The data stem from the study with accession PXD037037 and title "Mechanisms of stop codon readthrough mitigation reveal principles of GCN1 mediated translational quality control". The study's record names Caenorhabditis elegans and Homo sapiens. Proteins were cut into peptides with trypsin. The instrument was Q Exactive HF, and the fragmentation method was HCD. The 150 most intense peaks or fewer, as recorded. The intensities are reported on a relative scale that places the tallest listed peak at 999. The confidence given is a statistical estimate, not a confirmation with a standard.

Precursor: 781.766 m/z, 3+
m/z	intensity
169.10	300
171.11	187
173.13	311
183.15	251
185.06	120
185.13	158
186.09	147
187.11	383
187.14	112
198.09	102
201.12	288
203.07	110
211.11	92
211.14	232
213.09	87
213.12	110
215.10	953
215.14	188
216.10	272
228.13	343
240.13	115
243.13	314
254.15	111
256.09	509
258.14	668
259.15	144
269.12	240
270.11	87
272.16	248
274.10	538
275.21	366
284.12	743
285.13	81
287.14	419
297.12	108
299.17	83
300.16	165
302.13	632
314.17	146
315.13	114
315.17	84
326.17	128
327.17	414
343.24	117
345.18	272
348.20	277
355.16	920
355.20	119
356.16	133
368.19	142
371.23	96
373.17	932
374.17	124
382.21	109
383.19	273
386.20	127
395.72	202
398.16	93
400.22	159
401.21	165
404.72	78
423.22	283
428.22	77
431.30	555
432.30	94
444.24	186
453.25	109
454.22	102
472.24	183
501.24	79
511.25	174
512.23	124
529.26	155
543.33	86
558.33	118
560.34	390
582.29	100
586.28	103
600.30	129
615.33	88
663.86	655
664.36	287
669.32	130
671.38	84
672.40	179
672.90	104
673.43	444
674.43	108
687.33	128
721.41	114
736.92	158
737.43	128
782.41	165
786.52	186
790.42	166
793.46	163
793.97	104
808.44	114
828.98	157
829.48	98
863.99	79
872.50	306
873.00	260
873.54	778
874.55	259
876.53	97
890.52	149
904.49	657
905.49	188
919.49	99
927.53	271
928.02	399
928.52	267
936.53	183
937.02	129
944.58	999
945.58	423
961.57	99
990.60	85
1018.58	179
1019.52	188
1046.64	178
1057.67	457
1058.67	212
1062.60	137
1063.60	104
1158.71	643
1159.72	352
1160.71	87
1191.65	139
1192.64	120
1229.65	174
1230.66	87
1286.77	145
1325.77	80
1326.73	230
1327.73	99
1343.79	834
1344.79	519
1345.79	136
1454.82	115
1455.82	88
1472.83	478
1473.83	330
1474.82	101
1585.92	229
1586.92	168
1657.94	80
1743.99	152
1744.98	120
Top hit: VDSAVQSALEGQTLASLLEGVKK
Certainty: near certain
Modifications: none; Intensity explained: 73%; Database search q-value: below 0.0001; From protein: ATP synthase-coupling factor 6, mitochondrial (atp-4, O16517); Location: 82-104; Organism: Caenorhabditis elegans; Order not fixed by the main ion series: V1-D2, G20-V21
Explained peaks: [(171.11, "internal-AV"), (173.13, "internal-SL-CO"), (185.06, "internal-DS-H2O"), (185.13, "internal-AL"), (186.09, "internal-GQ"), (187.11, "a2"), (187.14, "internal-TL-CO"), (198.09, "internal-QS-H2O"), (201.12, "internal-SL"), (203.07, "internal-DS"), (215.10, "b2"), (215.14, "internal-TL"), (216.10, "internal-QS"), (228.13, "internal-VQ"), (240.13, "internal-SAV-H2O"), (243.13, "internal-LE"), (256.09, "internal-DSA-H2O"), (258.14, "internal-SAV"), (259.15, "internal-SAV iso1"), (269.12, "internal-QSA-H2O"), (272.16, "y5-NH3++"), (274.10, "internal-DSA"), (275.21, "y2"), (284.12, "b3-H2O"), (285.13, "b3-H2O iso1"), (287.14, "internal-QSA"), (297.12, "internal-EGQ-H2O"), (299.17, "internal-AVQ"), (300.16, "internal-LEG"), (302.13, "b3"), (314.17, "internal-ALE"), (315.13, "internal-EGQ"), (315.17, "internal-VQS"), (345.18, "a4"), (355.16, "b4-H2O"), (356.16, "b4-H2O iso1"), (373.17, "b4"), (374.17, "b4 iso1"), (386.20, "internal-SAVQ"), (400.22, "internal-QSAL"), (401.21, "internal-SALE"), (428.22, "internal-LEGQ"), (431.30, "y4"), (432.30, "y4 iso1"), (444.24, "a5"), (454.22, "b5-H2O"), (472.24, "b5"), (560.34, "y5"), (582.29, "b6-H2O"), (600.30, "b6"), (669.32, "b7-H2O"), (672.40, "y13++"), (672.90, "y13++ iso1"), (673.43, "y6"), (674.43, "y6 iso1"), (687.33, "b7"), (736.92, "y14++"), (737.43, "y14++ iso1"), (786.52, "y7"), (793.46, "y15++"), (793.97, "y15++ iso1"), (828.98, "y16++"), (829.48, "y16++ iso1"), (863.99, "y17-NH3++"), (872.50, "y17++"), (873.00, "y17++ iso1"), (873.54, "y8"), (874.55, "y8 iso1"), (927.53, "y18-H2O++"), (928.02, "y18-NH3++"), (928.52, "y18-NH3++ iso1"), (936.53, "y18++"), (937.02, "y18++ iso1"), (944.58, "y9"), (945.58, "y9 iso1"), (1057.67, "y10"), (1058.67, "y10 iso1"), (1158.71, "y11"), (1159.72, "y11 iso1"), (1286.77, "y12"), (1325.77, "y13-H2O"), (1343.79, "y13"), (1344.79, "y13 iso1"), (1345.79, "y13 iso2"), (1454.82, "y14-H2O"), (1455.82, "y14-H2O iso1"), (1472.83, "y14"), (1473.83, "y14 iso1"), (1474.82, "y14 iso2"), (1585.92, "y15"), (1586.92, "y15 iso1"), (1743.99, "y17")]